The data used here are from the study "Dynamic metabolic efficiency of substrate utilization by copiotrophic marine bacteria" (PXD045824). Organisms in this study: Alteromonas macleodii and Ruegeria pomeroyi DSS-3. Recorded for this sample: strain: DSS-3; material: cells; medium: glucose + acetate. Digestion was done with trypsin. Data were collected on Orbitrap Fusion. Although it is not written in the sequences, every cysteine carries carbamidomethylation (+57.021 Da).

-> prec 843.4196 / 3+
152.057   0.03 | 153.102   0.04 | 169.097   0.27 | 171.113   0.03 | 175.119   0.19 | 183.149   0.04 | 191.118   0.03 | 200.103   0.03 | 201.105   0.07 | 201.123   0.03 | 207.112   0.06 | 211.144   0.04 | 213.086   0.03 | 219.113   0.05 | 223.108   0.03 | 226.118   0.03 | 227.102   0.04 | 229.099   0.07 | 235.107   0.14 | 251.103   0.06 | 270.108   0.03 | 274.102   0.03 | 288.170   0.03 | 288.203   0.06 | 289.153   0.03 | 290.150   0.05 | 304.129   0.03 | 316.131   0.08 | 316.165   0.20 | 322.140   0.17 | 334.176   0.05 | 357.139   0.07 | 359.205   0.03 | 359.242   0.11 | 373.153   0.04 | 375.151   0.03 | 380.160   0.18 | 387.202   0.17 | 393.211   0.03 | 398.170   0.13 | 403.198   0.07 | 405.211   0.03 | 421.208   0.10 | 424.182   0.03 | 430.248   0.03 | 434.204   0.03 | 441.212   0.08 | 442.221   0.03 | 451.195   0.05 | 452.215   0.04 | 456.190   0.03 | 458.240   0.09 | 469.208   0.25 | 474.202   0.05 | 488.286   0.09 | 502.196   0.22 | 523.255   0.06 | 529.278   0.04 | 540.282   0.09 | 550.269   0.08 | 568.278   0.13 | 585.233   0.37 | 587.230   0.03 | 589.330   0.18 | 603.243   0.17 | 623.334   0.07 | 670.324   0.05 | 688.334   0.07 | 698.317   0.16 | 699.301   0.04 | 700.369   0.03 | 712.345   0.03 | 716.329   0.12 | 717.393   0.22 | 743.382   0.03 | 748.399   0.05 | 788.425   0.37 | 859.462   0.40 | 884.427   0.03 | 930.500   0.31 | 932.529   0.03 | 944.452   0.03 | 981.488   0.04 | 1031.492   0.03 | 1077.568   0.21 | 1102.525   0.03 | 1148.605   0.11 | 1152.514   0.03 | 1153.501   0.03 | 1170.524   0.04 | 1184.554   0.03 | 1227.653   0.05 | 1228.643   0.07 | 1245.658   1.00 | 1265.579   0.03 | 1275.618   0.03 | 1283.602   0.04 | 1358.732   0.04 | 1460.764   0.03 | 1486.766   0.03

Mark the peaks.
y1 = 175.119 | y2 = 288.203 | y3 = 359.242 | y4 = 488.286 | y5 = 589.330 | y6 = 717.393 | y7 = 788.425 | y8 = 859.462 | y9 = 930.500 | y10 = 1077.568 | y11 = 1148.605 | y12 = 1245.658 | y12²⁺ = 623.334 | y13 = 1358.732 | b2 = 235.107 | b3 = 398.170 | b4 = 469.208 | b5 = 568.278 | b11 = 1170.524 | b12 = 1283.602 | y6-NH3 = 700.369 | y12-H2O = 1227.653 | y12-NH3 = 1228.643 | b3-H2O = 380.160 | b4-H2O = 451.195 | b5-H2O = 550.269 | b11-H2O = 1152.514 | b12-H2O = 1265.579 | a2 = 207.112 | a4 = 441.212 | a5 = 540.282 | int PA = 169.097 | int AV = 171.113 | int IP-CO = 183.149 | int AF-CO = 191.118 | int AQ = 200.103 | int PM-CO = 201.105 | int IP = 211.144 | int AF = 219.113 | int SY-CO = 223.108 | int PM = 229.099 | int SY = 251.103 | int SGE = 274.102 | int AFA = 290.150 | int SYA-H2O = 304.129 | int PMS = 316.131 | int PAF = 316.165 | int SYA = 322.140 | int YAV = 334.176 | int PMSG = 373.153 | int SGET = 375.151 | int PAFA = 387.202 | int SYAV = 421.208 | int PAFAA = 458.240 | int PMSGE = 502.196 | int PAFAAA = 529.278 | int PMSGET = 603.243

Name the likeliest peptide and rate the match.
{"FSYAVPMSGETIPAFAAAQTEALR": "very strong, 99%"}

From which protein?
Lipoprotein, putative (SPO1250, Q5LU10, Ruegeria pomeroyi), residues 149 to 172.

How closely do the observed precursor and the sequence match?
Calculation gives m/z 843.4212, hence an error of -1.9 ppm.

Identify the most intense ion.
That peak, m/z 1245.658, is y12: the last 12 residues (PAFAAAQTEALR), charge 1+.